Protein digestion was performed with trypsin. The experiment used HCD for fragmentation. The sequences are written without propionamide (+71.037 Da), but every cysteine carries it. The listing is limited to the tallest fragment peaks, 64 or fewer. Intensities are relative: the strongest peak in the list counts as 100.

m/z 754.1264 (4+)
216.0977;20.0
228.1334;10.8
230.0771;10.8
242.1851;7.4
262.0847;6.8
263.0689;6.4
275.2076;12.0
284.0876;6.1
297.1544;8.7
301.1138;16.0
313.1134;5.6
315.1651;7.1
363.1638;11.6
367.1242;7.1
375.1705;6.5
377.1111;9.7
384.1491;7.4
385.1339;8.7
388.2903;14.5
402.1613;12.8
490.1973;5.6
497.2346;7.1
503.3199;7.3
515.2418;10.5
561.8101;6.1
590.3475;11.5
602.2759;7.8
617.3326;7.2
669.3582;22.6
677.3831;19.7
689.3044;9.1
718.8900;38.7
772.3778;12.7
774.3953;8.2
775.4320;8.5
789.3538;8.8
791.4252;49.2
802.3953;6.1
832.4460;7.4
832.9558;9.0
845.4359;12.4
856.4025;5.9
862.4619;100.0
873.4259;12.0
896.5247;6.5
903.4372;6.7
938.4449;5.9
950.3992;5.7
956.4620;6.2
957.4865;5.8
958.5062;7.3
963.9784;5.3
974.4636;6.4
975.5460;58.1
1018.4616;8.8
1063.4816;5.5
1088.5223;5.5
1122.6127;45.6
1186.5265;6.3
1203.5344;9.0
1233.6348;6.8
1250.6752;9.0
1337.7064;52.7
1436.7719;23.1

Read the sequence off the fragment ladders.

At charge 4+, a precursor m/z of 754.1264 gives a neutral mass of 3012.476 Da.

From a start of water plus a proton (19.018), the y ions read from the C-terminal end:
y2 275.2076: +256.1898 = a gap consistent with K + K
y3 388.2903: +113.0827 = L/I
y4 503.3199: +115.0296 = D
y5 590.3475: +87.0276 = S
y6 677.3831: +87.0356 = S
y7 791.4252: +114.0421 = N
y8 862.4619: +71.0367 = A
y9 975.5460: +113.0841 = L/I
y10 1122.6127: +147.0667 = F
y11 1250.6752: +128.0625 = Q
y12 1337.7064: +87.0312 = S
y13 1436.7719: +99.0655 = V
The last y ion falls 1576.71 short of MH+, which corresponds to an unassigned stretch

b ions, from the N-terminus, starting at a proton (1.007):
b? 301.1138: +300.1065 = tentatively H + Y, or N + W, order unknown
b? 402.1613: +101.0475 = T
b? 515.2418: +113.0805 = L/I
b? 772.3778: +257.1360 = tentatively A + W, or E + K, or R + T, order unknown
b? 873.4259: +101.0481 = T
b? 1088.5223: +215.0964 = tentatively N + T, or Q + S, order unknown
b? 1203.5344: +115.0121 = D

Across the two ladders, b 1203.5344 to the complement of y 1436.7719: 374.18 = an unassigned stretch

What the steps support is (300.1065 Da)TL(257.1360 Da)T(215.0964 Da)D(374.18 Da)VSQFLANSSDL(256.1898 Da); they leave the rest open. Leu and Ile weigh the same, so both are written L.

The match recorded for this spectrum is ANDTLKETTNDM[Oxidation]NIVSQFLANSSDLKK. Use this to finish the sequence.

- AND: calculated 300.107, observed 300.1065
- KE: calculated 257.138, observed 257.1360
- TN: calculated 215.091, observed 215.0964
- M[Oxidation]NI: calculated 374.162, observed 374.18
- KK: calculated 256.190, observed 256.1898
Peptide mass: 3012.471 Da (calculated).

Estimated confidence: 99%
Fragment ions: internal-TN = 216.0977 | internal-NI = 228.1334 | internal-ND = 230.0771 | internal-LK = 242.1851 | internal-M[Oxidation]N = 262.0847 | internal-DM[Oxidation] = 263.0689 | y2 = 275.2076 | b3-NH3 = 284.0876 | internal-VSQ-H2O = 297.1544 | b3 = 301.1138 | internal-VSQ = 315.1651 | internal-SQF = 363.1638 | internal-M[Oxidation]NI = 375.1705 | internal-NDM[Oxidation] = 377.1111 | b4-H2O = 384.1491 | b4-NH3 = 385.1339 | y3 = 388.2903 | b4 = 402.1613 | internal-DM[Oxidation]NI = 490.1973 | b5-H2O = 497.2346 | y4 = 503.3199 | b5 = 515.2418 | y10^2 = 561.8101 | y5 = 590.3475 | b11^2 = 602.2759 | y11-NH3^2 = 617.3326 | y12^2 = 669.3582 | y6 = 677.3831 | y13^2 = 718.8900 | b7 = 772.3778 | y7-NH3 = 774.3953 | y14^2 = 775.4320 | b14^2 = 789.3538 | y7 = 791.4252 | y15^2 = 832.4460 | y8-NH3 = 845.4359 | b8-NH3 = 856.4025 | y8 = 862.4619 | b8 = 873.4259 | b26^3 = 956.4620 | y9 = 975.5460 | b10 = 1088.5223 | y10 = 1122.6127 | b11-NH3 = 1186.5265 | b11 = 1203.5344 | y11-NH3 = 1233.6348 | y11 = 1250.6752 | y12 = 1337.7064 | y13 = 1436.7719